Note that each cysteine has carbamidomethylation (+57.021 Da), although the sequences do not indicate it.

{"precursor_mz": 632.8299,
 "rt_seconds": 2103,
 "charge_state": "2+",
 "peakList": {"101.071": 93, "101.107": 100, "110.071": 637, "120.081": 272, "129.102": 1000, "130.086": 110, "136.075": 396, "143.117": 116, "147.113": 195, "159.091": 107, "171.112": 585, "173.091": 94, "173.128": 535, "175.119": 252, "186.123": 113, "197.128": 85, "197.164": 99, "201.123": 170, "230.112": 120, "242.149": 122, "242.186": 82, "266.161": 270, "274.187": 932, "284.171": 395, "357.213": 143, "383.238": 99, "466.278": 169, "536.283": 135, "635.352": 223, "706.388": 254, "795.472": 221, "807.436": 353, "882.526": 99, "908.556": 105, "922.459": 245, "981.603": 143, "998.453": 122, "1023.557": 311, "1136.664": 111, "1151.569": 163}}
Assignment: LGATDTAVFDVR 99%
Modified residues: none
Chemical formula: C55H89N15O19
Precursor error: -0.5 ppm
Matched intensity: 39%
Residues whose order the peaks leave open: F9-D10
Peaks accounted for: 120.081 imm. F, 143.117 a2+, 171.112 b2+, 175.119 y1+, 230.112 internal GAT, 242.149 b3+, 274.187 y2+, 536.283 y4+, 635.352 y5+, 706.388 y6+, 807.436 y7+, 922.459 y8+, 1151.569 y11+
Probable co-eluting peptide: KLDIGLELVHK (2+, m/z 632.88): 147.113 y1+, 242.186 b2+, 284.171 y2+, 357.213 b3+, 383.238 y3+, 795.472 y7+, 882.526 b8+, 908.556 y8+, 981.603 b9+, 1136.664 y10+

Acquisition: Organism of origin: Homo sapiens. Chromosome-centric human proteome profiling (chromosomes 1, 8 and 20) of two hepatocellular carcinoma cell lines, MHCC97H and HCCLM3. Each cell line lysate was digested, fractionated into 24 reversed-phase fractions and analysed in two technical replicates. The sample: run type: fraction series; strain: HCCLM3; material: cells; health: hepatocellular carcinoma; method: Q Exactive, data-dependent LC-MS/MS. For these spectra the fragmentation method was HCD.